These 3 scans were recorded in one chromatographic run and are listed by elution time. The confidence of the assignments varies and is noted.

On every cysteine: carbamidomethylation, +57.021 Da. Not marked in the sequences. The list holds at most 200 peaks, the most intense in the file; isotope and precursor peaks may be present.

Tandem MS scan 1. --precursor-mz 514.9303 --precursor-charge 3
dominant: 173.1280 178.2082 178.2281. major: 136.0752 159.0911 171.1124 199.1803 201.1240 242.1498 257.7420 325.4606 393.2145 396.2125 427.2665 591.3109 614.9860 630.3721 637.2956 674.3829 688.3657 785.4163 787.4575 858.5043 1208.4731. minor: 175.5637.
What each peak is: 591.31 y5 | 688.37 y6 +P | 785.42 y7 +P | 393.21 y7^2+ | 201.12 b2 +SL | 173.13 a2
Best candidate: SLDAK[+114.0429]EPPSDLTR 90%

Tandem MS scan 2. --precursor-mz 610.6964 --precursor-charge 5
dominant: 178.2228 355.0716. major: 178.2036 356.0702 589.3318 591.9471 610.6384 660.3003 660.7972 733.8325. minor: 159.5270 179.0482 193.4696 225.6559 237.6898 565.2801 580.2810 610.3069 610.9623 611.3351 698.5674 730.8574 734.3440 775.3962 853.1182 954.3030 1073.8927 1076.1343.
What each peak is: 589.33 y5 | 580.28 y10^2+ | 660.30 y11^2+ +C | 733.83 y12^2+ +F | 591.95 y15^3+ +PPL | 660.80 y11^2+ 13C
Best candidate: QK[+114.0429]GFHPHSKDPPLFCSCSHVTVVDR 30% or QKGFHPHSK[+114.0429]DPPLFCSCSHVTVVDR 30%

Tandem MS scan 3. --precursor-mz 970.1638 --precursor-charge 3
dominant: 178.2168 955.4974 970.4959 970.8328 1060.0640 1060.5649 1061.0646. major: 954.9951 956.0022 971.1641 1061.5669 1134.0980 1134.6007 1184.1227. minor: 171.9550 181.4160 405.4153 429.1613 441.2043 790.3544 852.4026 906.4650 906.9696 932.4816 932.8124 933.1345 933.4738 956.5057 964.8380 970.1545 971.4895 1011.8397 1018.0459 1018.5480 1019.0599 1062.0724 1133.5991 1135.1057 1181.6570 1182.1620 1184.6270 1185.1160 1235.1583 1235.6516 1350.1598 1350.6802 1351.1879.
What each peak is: 906.47 y14^2+ | 955.00 y15^2+ +P | 1060.06 y17^2+ +PL | 1133.60 y18^2+ +F | 1184.12 y19^2+ +T | 429.16 int(PDDT) | 906.97 y14^2+ 13C | 955.50 y15^2+ 13C | 956.00 y15^2+ 13C2 | 956.51 y15^2+ 13C3 | 1060.56 y17^2+ 13C | 1061.06 y17^2+ 13C2 | 1061.57 y17^2+ 13C3 | 1134.10 y18^2+ 13C | 1134.60 y18^2+ 13C2 | 1135.11 y18^2+ 13C3 | 1184.63 y19^2+ 13C
Best candidate: LPDDTTFPLPPPRPK[+114.0429]NVIFEDEEK 75% or LPDDTTFPLPPPRPKNVIFEDEEK[+114.0429] 10%

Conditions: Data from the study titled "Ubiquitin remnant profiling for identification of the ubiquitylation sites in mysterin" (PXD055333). Sample from Homo sapiens. Recorded for this sample: strain: HEK293T; material: cells; extract: K-ε-GG ubiquitin remnant peptide enrichment. Proteolytic enzyme: trypsin. The instrument was Orbitrap Fusion Lumos, and the fragmentation method was HCD.